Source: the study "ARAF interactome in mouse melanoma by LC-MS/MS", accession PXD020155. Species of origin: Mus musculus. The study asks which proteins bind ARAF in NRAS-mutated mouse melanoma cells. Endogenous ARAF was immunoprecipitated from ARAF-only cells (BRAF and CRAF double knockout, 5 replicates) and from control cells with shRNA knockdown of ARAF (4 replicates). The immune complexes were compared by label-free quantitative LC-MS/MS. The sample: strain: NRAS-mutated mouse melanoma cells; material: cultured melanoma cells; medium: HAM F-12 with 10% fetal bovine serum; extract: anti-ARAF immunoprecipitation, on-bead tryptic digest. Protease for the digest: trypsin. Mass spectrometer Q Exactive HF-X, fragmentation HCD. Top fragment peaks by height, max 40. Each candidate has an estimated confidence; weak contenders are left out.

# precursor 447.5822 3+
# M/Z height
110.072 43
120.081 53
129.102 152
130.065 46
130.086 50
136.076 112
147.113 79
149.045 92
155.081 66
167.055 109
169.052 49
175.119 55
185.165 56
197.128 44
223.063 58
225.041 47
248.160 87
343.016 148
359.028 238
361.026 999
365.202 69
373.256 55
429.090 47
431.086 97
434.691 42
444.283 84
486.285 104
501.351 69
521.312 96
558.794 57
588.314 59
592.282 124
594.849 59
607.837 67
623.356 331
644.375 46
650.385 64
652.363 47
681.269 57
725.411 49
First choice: SRYQGVNLYIK
P(correct): 80%
Other contenders: none in contention
Precursor neutral mass: 1339.725 Da
Annotation: 129.102 y1-H2O, 130.086 y1-NH3, 136.076 immonium Y, 147.113 y1, 592.282 b5, 650.385 y5